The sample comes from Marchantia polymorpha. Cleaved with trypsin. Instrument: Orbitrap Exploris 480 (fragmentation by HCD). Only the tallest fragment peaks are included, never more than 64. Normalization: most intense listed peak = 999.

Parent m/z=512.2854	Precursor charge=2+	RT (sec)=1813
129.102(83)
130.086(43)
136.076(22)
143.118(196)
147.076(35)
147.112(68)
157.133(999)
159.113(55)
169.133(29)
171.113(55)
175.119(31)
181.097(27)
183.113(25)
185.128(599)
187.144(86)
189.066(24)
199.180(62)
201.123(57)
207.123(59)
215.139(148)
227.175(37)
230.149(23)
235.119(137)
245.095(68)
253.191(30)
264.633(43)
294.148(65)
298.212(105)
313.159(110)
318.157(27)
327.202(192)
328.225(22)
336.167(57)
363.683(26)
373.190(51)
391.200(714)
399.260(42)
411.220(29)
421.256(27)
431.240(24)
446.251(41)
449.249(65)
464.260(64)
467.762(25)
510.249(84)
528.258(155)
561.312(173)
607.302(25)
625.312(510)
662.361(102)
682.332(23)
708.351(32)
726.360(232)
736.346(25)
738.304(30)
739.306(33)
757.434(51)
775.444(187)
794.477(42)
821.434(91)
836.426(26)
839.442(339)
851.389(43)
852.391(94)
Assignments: 147.112: y1 +K, 294.148: y2 +M[Oxidation], 391.200: y3 +P, 528.258: y4 +H, 264.633: y4 2+, 625.312: y5 +P, 313.159: y5 2+, 726.360: y6 +T, 363.683: y6 2+, 839.442: y7 +L, 185.128: b2 +AL, 298.212: b3 +L, 399.260: b4 +T, 129.102: y1-H2O, 130.086: y1-NH3, 230.149: y2-CH4SO, 327.202: y3-CH4SO, 373.190: y3-H2O, 464.260: y4-CH4SO, 510.249: y4-H2O, 561.312: y5-CH4SO, 662.361: y6-CH4SO, 708.351: y6-H2O, 775.444: y7-CH4SO, 821.434: y7-H2O, 411.220: y7-H2O 2+, 467.762: y8-H2O 2+, 157.133: a2, 187.144: internal-LT-CO, 199.180: internal-LL-CO, 207.123: internal-PH-CO, 215.139: internal-LT, 227.175: internal-LL, 235.119: internal-PH, 245.095: internal-PM[Oxidation], 318.157: internal-TPH-H2O, 328.225: internal-LLT, 336.167: internal-TPH, 449.249: internal-LTPH
Best candidate: ALLTPHPM[Oxidation]K, probability 0.99
Mods: oxidation on M8
Molecular formula: C46H78N12O12S
Monoisotopic mass: 1022.5583 Da
Precursor mass error: -2.0 ppm
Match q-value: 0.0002